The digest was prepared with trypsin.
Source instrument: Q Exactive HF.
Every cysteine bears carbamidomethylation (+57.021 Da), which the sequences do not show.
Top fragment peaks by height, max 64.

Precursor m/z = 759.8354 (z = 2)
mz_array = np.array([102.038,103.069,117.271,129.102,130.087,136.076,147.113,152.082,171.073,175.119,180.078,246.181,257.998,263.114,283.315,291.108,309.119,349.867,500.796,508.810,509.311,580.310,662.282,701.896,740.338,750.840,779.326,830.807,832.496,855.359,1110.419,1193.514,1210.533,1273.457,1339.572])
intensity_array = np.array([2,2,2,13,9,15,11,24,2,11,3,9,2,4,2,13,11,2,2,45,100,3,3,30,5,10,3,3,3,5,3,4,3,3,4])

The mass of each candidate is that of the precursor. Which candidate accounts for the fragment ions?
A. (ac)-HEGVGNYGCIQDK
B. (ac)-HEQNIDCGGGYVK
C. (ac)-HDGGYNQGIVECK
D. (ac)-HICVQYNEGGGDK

Option B. Matched b and y fragment ions: 5 for A, 11 for B, 3 for C and 3 for D.

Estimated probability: 90%
Assigned peaks:
* 129.10 = y1-18
* 130.09 = y1-17
* 136.08 = imm. Y
* 147.11 = y1
* 152.08 = a1
* 180.08 = b1
* 246.18 = y2
* 291.11 = b2-18
* 309.12 = b2
* 580.31 = y6
* 740.34 = y7
* 750.84 = precursor-18^2+
* 779.33 = b6
* 855.36 = y8
* 1110.42 = b10
* 1193.51 = y11-17
* 1210.53 = y11
* 1339.57 = y12